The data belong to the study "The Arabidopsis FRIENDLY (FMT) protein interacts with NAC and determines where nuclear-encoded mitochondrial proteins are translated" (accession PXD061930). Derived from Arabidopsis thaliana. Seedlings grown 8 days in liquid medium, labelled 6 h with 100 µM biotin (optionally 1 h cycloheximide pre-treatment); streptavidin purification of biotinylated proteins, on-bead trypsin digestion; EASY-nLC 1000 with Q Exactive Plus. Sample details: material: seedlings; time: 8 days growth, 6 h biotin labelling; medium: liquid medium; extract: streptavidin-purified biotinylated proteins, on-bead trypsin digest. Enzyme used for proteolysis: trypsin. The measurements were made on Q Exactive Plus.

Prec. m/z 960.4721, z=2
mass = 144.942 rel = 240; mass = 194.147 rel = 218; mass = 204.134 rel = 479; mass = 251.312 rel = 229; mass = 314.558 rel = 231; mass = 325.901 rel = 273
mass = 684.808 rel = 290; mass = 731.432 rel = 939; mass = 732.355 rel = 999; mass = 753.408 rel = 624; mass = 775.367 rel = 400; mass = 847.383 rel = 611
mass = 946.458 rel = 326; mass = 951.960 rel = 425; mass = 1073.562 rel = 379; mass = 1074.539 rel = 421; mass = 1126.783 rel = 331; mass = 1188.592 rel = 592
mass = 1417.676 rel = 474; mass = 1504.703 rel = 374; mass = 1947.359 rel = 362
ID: VSTGASSNAAKVDGPSSAEGK (high, 90%)
Formula: C77H130N24O33
Monoisotopic mass: 1918.9232 Da
Intensity explained: 59%
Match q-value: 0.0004
Order taken from the database: V1-A5, S7-A9, G14-E19, G20-K21
Explained peaks: 204.134 is y2 | 732.355 is y8 | 775.367 is b9 | 847.383 is y9 | 946.458 is y10 | 951.960 is prec-NH3^2+ | 1073.562 is b12 | 1074.539 is y11 | 1188.592 is b13 | 1417.676 is y15 | 1504.703 is y16